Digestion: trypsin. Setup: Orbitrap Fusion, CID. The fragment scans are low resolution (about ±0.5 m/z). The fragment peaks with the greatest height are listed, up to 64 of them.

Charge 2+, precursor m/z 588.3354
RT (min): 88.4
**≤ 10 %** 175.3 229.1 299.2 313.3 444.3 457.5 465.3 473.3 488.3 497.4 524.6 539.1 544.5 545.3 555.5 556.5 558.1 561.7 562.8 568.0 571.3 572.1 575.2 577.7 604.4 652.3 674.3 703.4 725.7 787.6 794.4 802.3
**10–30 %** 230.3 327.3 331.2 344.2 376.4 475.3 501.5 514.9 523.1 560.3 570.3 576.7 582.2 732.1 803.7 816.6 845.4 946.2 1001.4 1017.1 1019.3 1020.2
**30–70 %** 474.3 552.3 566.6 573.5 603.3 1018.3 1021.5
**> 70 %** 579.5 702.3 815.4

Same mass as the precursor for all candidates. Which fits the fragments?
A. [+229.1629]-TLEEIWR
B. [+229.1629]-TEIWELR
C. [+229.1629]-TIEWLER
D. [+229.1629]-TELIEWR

A fits best. Match counts for b and y ions: 11 for A, 6 for B, 8 for C and 7 for D.

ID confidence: very strong
Marked peaks: 175.3 -> y1, 331.2 -> b1, 344.2 -> y2-NH3, 444.3 -> b2, 474.3 -> y3, 475.3 -> y3 13C, 555.5 -> b3-H2O, 573.5 -> b3, 579.5 -> precursor-H2O++, 603.3 -> y4, 604.4 -> y4 13C, 702.3 -> b4, 703.4 -> b4 13C, 732.1 -> y5, 815.4 -> b5, 845.4 -> y6, 1001.4 -> b6